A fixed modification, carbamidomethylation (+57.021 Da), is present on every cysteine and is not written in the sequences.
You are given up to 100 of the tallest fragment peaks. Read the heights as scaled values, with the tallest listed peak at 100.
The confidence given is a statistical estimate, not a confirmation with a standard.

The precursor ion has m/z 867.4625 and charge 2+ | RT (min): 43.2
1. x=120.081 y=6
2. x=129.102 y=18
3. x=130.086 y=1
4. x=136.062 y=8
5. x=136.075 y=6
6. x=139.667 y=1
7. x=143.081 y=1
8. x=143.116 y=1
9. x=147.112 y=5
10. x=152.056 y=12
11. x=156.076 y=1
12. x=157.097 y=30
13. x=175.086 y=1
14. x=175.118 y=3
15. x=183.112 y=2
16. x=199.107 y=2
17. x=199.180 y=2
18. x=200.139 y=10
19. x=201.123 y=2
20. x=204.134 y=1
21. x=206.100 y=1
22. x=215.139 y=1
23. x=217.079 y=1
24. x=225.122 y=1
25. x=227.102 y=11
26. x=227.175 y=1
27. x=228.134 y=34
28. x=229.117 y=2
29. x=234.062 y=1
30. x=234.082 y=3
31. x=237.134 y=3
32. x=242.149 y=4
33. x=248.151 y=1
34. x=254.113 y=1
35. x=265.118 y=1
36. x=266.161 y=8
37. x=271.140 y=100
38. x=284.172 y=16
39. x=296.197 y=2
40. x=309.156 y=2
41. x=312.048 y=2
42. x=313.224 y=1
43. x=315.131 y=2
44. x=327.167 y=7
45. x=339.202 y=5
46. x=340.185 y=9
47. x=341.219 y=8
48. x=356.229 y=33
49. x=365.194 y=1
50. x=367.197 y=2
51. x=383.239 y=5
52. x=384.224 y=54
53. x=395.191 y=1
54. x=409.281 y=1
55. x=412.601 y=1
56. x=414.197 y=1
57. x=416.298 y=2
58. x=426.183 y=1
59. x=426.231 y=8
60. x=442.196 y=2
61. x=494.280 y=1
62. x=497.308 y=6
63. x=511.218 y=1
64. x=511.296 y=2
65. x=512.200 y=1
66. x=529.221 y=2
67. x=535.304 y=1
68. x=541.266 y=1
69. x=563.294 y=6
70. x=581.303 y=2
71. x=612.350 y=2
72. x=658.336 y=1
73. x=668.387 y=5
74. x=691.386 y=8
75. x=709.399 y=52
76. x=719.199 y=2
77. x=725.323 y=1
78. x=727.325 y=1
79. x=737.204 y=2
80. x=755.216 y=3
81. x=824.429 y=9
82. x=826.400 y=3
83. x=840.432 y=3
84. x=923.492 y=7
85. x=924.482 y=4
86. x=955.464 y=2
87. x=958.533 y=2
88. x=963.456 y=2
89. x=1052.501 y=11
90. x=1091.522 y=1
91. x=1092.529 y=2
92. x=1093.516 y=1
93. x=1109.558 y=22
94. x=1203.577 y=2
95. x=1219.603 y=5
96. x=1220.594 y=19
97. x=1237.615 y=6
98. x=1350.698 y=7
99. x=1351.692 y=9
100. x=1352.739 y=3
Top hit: [+43.0058]-LNIIQGEVDPTQVHK
Match confidence: 99%
Mods: carbamylation on the N-terminus; Formula: C75H124N22O25; Calculated mass: 1732.9108 Da; Precursor neutral mass: 1732.910 Da; Order not fixed by the main ion series: G6-E7
Assigned peaks:
271.140 → b2
384.224 → b3
709.399 → y6
228.134 → NI internal
356.229 → a3
157.097 → b1
1109.558 → y10
1220.594 → y11-17
129.102 → a1
284.172 → y2
200.139 → NI-28 internal
824.429 → y7
1351.692 → b12
691.386 → y6-18
341.219 → NII internal
266.161 → y2-18
426.231 → PTQV internal
1350.698 → y12
327.167 → PTQ internal
923.492 → y8
563.294 → PTQVH internal
497.308 → b4
1237.615 → y11
147.112 → y1
1219.603 → y11-18
383.239 → y3
242.149 → IQ internal
237.134 → VH internal
1092.529 → y10-17
612.350 → y5
199.180 → II-28 internal
511.296 → y4
315.131 → QGE internal
229.117 → EV internal
367.197 → b3-17
442.196 → DPTQ internal
201.123 → EV-28 internal
309.156 → PTQ-18 internal
199.107 → PT internal
227.175 → II internal
130.086 → y1-17
254.113 → b2-17
414.197 → QGEV internal
365.194 → QVH internal

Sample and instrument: The sample originates from Homo sapiens. Conditions of this sample: material: lung tissue; clinical group: lung squamous cell carcinoma tumor; method: label-free LC-MS/MS, Q Exactive, basic reversed-phase fractionation; fraction: bRPLC fraction 05. Dissociation method: HCD.